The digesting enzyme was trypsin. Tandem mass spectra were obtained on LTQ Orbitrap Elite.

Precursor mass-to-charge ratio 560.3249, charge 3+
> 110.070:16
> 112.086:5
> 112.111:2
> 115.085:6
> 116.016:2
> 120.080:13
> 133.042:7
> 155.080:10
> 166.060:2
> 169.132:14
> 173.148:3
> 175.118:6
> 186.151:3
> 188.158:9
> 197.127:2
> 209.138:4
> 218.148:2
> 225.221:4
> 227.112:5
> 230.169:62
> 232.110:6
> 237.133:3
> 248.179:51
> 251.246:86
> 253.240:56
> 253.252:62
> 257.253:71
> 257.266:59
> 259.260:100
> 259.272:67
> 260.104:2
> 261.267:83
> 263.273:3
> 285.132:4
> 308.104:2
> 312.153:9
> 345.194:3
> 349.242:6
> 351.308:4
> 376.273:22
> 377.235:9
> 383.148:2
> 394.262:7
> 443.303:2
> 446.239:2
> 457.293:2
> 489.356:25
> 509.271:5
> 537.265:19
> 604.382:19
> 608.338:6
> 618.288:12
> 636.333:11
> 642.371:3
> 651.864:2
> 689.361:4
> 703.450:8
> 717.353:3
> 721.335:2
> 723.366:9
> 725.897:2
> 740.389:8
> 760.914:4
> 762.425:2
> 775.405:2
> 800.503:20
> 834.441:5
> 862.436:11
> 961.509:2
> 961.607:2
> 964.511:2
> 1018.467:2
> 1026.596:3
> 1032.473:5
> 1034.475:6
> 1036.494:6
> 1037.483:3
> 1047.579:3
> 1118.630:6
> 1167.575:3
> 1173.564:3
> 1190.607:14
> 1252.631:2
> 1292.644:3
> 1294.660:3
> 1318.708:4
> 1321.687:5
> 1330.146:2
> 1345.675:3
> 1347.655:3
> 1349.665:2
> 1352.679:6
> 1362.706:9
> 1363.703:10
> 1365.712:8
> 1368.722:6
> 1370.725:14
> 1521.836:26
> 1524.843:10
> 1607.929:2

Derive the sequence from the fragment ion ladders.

The 3+ precursor at m/z 560.3249 corresponds to a neutral mass of 1677.953 Da.

y ladder from the C-terminus, baseline water + proton = 19.018:
y1 376.273: +357.255 = K(+229.16)
y2 489.356: +113.083 = L/I
y3 604.382: +115.026 = D
y4 703.450: +99.068 = V
y5 800.503: +97.053 = P
Last y ion to whole peptide (MH+): 878.46 = an unresolved gap

The b-ion series, read from the N-terminus, with a start of 1.007 (one proton):
b1 377.235: +376.228 = F with the terminal +229.16
b2 537.265: +160.030 = C(+57.02)
b3 636.333: +99.068 = V
b4 723.366: +87.033 = S
b ion 1190.607: +467.241 = an unresolved gap
Beyond the last b ion, up to the whole peptide (MH+, less water): 470.34 = a gap consistent with K(+229.16) + L/I

Given the precursor mass, the b ion at 723.366 and the y ion at 800.503 break bonds that are 156.10 apart: R

The peptide that matches is (tmt)-FC(cam)VSRPVDLK(tmt), with a calculated mass of 1677.964 Da. The steps do not tell L from I, so the letters chosen there are not shown by the ladders.

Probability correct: 99%
Peaks accounted for: 112.09 immonium R-17; 120.08 immonium F; 133.04 immonium C(cam); 230.17 tag ion; 349.24 a1; 376.27 y1; 377.24 b1; 489.36 y2; 509.27 a2; 537.27 b2; 604.38 y3; 608.34 a3; 636.33 b3; 651.86 y9(2+); 703.45 y4; 723.37 b4; 800.50 y5; 862.44 b5-17; 1190.61 b8